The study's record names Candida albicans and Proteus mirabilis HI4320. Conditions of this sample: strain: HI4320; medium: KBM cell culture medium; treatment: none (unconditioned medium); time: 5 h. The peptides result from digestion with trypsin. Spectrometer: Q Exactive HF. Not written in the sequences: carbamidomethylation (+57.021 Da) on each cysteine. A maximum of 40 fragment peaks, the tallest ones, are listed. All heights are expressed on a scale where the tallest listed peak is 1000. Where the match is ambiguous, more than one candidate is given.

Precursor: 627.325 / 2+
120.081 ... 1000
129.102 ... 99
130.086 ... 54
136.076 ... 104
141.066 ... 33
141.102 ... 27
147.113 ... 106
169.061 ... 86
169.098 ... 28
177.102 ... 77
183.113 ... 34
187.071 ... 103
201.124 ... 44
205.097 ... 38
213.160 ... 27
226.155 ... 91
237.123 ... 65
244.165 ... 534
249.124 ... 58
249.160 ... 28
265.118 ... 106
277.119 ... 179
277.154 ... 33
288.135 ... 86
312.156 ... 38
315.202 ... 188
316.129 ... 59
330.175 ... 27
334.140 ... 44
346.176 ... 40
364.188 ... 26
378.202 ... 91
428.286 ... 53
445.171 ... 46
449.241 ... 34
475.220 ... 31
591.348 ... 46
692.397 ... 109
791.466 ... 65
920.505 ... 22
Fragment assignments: 120.08 imm(F); 129.10 y1-H2O; 130.09 y1-NH3; 136.08 imm(Y); 141.10 internal AP-CO; 147.11 y1; 169.06 b2-H2O; 169.10 internal AP; 177.10 internal GF-CO; 183.11 internal VT-H2O; 187.07 b2; 201.12 internal VT; 205.10 internal GF; 226.16 y2-H2O; 237.12 internal TY-CO; 244.17 y2; 249.12 internal FE-CO; 249.16 internal YL-CO; 265.12 internal TY; 277.12 internal FE; 277.15 internal YL; 315.20 y3; 316.13 b3-H2O; 334.14 b3; 346.18 internal VTY-H2O; 364.19 internal VTY; 378.20 internal TYL; 428.29 y4; 445.17 b4-H2O; 449.24 internal TYLA; 591.35 y5; 692.40 y6; 791.47 y7; 920.51 y8
Sequence: EGFEVTYLAPK - firm
Mods: none; Molecular formula: C59H88N12O18; Calculated monoisotopic mass: 1252.6340 Da; Explained intensity: 94%; Bonds covered: 9 of 10; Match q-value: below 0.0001; Protein: Cysteine desulfurase IscS (iscS, B4EZU8); Taxon: Proteus mirabilis